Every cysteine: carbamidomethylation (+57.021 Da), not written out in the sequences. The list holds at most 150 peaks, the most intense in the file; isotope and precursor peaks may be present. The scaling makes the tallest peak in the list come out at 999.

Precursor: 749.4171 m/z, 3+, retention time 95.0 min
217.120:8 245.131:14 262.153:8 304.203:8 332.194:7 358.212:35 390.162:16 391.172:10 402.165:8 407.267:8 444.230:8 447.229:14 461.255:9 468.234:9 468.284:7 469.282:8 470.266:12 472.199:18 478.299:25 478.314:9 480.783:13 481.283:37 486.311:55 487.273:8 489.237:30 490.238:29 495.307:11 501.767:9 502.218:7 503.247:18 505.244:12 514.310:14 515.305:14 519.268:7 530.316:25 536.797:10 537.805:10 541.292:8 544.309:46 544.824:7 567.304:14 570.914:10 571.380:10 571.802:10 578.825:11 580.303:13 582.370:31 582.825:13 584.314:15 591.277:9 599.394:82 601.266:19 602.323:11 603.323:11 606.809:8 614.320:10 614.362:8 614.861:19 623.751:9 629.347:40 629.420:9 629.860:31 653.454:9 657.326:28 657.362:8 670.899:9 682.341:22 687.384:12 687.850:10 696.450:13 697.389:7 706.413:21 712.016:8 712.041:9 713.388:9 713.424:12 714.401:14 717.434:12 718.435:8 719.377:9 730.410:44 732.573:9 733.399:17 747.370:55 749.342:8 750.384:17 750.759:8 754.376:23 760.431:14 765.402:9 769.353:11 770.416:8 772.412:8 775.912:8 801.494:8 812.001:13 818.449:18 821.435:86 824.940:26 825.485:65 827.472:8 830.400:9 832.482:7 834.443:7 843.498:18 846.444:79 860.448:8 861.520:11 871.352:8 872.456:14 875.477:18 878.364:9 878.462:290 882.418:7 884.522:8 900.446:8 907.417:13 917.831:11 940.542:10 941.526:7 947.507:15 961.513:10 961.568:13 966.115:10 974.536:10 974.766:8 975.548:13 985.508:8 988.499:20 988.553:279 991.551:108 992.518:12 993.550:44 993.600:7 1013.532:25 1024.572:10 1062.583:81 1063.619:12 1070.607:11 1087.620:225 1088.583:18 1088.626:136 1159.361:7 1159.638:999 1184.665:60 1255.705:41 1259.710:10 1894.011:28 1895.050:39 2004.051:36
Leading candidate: LKPFIPEYVPAIGDIDAFLK
Estimated confidence: 99%
Formula: C110H168N22O28
Calculated monoisotopic mass: 2245.2398 Da
Explained intensity: 66%
Observed mass: 2245.229 Da
Order not fixed by the main ion series: L1-F4, F18-K20
Fragment ions: y3 +FLK (407.27) | y4 +A (478.30) | y6 +ID (706.41) | y7 +D (821.44) | y8 +G (878.46) | y9 +I (991.55) | y10 +A (1062.58) | y11 +P (1159.64) | y12++ +V (629.86) | y14++ +EY (775.91) | b4 (486.31) | b5 +I (599.39) | b6 +P (696.45) | b7 +E (825.49) | b8 +Y (988.55) | b9 +V (1087.62) | b9++ (544.31) | b10 +P (1184.67) | b11 +A (1255.71) | b13++ +IG (713.42) | b15++ +DI (827.47) | y8-H2O (860.45) | y9-NH3 (974.54) | y9-H2O++ (487.27) | y11-NH3++ (571.80) | y16-NH3++ (872.46) | b4-NH3 (469.28) | b5-NH3 (582.37) | b9-NH3 (1070.61) | b15-H2O++ (818.45) | b18-NH3++ (985.51) | int(PFI) (358.21) | int(PEYV) (489.24) | int(IPEY) (503.25) | int(PEYVPA) (657.33) | int(PFIPEY) (747.37) | b9 isotope (1088.63)

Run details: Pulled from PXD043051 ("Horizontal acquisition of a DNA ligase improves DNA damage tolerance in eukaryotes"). Sample origin: Adineta vaga. Sample conditions: material: whole animal soluble protein extract. Proteins were cut into peptides with trypsin. Mass spectrometer: timsTOF Pro.